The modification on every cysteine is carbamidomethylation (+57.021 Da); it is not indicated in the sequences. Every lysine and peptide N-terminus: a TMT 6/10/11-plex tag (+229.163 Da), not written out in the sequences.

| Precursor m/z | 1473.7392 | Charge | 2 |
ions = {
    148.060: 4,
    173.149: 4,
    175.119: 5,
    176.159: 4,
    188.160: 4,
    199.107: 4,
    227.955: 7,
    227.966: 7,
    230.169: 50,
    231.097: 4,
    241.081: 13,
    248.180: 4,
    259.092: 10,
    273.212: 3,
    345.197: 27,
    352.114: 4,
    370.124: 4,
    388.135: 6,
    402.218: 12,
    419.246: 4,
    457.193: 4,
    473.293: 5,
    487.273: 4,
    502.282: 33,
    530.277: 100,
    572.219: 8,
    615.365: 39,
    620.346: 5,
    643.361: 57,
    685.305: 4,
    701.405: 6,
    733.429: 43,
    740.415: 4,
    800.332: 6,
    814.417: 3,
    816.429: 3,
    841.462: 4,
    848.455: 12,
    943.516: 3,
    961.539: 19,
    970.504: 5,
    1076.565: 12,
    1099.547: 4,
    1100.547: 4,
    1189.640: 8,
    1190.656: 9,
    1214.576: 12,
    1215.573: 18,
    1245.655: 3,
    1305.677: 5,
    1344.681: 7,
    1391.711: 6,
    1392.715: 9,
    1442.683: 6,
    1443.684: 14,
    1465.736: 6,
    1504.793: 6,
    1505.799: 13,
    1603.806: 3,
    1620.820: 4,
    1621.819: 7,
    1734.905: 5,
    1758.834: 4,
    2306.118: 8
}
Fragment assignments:
* 733.429 = y4
* 848.455 = y5 +D
* 961.539 = y6 +L
* 1076.565 = y7 +D
* 1189.640 = y8 +I
* 1391.711 = y10 +SD
* 1504.793 = y11 +L
* 345.197 = b1 +D
* 402.218 = b2 +G
* 530.277 = b3 +Q
* 643.361 = b4 +L
* 740.415 = b5 +P
* 841.462 = b6 +T
* 970.504 = b7 +E
* 1099.547 = b8 +E
* 1214.576 = b9 +D
* 1442.683 = b11 +ID
* 502.282 = a3
* 615.365 = a4
* 199.107 = internal-PT
* 231.097 = internal-TE
* 241.081 = internal-EE-H2O
* 259.092 = internal-EE
* 457.193 = internal-PTEE
* 473.293 = internal-DK
* 572.219 = internal-PTEED
* 685.305 = internal-PTEEDI
* 701.405 = internal-DLDK
* 230.169 = cleaved tag
* 1100.547 = b8 13C
* 1392.715 = y10 13C
Rank 1: DGQLPTEEDIDLSDIDLDKDEL
ID confidence: very strong
Modifications: only the fixed ones
Formula: C120[13C]8H206N26[15N]2O50
Calculated monoisotopic mass: 2945.4647 Da
Matched intensity: 74%
Source protein: Protein disulfide-isomerase A6 homolog (CaBP1, Q9V438)

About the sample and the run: In terms of species, the sample is from Drosophila melanogaster. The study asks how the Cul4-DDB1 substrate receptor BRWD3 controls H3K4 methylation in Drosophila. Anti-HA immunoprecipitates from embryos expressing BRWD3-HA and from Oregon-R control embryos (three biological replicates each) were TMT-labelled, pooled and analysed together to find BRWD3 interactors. The peptides result from digestion with trypsin. Acquired on Orbitrap Fusion with HCD.